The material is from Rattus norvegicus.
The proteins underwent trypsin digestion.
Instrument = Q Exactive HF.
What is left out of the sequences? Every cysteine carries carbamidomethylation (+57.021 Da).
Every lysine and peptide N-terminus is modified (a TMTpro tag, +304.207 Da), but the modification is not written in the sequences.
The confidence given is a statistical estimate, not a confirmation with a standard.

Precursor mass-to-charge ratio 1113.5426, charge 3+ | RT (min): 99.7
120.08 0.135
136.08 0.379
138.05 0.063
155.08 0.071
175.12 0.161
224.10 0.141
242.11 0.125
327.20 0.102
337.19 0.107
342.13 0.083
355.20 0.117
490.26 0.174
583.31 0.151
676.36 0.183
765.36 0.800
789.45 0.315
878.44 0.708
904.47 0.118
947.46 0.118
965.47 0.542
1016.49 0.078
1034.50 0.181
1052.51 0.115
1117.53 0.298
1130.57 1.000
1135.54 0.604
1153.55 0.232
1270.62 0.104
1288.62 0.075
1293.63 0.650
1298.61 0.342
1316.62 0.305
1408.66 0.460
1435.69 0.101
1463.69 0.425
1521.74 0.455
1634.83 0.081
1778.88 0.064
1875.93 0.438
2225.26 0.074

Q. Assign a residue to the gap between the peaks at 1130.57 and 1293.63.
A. The spacing comes out at 163.06. That corresponds to tyrosine (Y), residue mass 163.06.

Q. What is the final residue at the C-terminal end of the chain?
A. Residue: arginine (R).

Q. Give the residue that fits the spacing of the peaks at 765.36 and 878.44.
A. Peak-to-peak difference 113.08; matches leucine or isoleucine (L/I), residue mass 113.08.

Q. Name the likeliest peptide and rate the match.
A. DSEEISSTYFPGSIIDYPEDISVSLDR
How sure: confident, 99%

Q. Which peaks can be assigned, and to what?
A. y1+ at 175.12, y4+ at 490.26, y6+ at 676.36, y7+ at 789.45, y8+ at 904.47, y10+ at 1130.57, y11+ at 1293.63, y12+ at 1408.66, y13+ at 1521.74, y14+ at 1634.83, y16+ at 1778.88, y17+ at 1875.93, b4+ at 765.36, b5+ at 878.44, b6+ at 965.47, b7+ at 1052.51, b8+ at 1153.55, b9+ at 1316.62, b10+ at 1463.69, y9-NH3+ at 1016.49, b6-H2O+ at 947.46, b7-H2O+ at 1034.50, b8-H2O+ at 1135.54, b9-H2O+ at 1298.61, a9+ at 1288.62, a10+ at 1435.69, int PG at 155.08, int PGS-H2O at 224.10, int PGS at 242.11, int PED at 342.13, int PGSI at 355.20, int PGSIID at 583.31, immonium F at 120.08, immonium Y at 136.08

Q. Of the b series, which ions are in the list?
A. b4, b5, b6, b7, b8, b9 and b10.